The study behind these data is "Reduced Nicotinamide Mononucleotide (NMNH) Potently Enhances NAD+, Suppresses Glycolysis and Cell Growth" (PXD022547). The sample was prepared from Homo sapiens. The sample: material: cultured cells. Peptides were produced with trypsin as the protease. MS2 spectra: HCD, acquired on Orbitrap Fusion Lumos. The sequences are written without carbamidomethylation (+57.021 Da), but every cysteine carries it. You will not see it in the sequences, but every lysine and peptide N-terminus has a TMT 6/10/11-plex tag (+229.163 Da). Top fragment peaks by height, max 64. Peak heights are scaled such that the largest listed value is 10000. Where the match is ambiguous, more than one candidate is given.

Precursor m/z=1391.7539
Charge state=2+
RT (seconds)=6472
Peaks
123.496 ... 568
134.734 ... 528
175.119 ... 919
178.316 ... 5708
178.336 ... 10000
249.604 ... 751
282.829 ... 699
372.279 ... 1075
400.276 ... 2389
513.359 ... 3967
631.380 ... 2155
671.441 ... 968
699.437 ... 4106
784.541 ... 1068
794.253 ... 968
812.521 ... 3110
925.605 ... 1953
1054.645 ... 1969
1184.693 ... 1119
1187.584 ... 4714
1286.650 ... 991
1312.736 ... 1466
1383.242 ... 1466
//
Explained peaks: y1 at 175.12, y5 at 631.38, y11 at 1187.58, y12 at 1286.65, b2 at 400.28, b3 at 513.36, b4 at 699.44, b5 at 812.52, b6 at 925.61, b7 at 1054.65, b9 at 1312.74, a2 at 372.28, a4 at 671.44, precursor-17^2 at 1383.24
Best hit: GLLWLLEEEALVPGASEDTLLER - 0.99
Modified residues: only the fixed ones
Formula: C123[13C]4H205N28[15N]O40
Precursor error: -2.5 ppm
Intensity explained: 59%
Backbone bonds with an ion: 11 of 22
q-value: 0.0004
Protein match: Unconventional myosin-XVIIIa (MYO18A, Q92614)
Location: 878-900
Order not shown by the fragments: G1-L2, A10-L11, P13-D18, T19-E22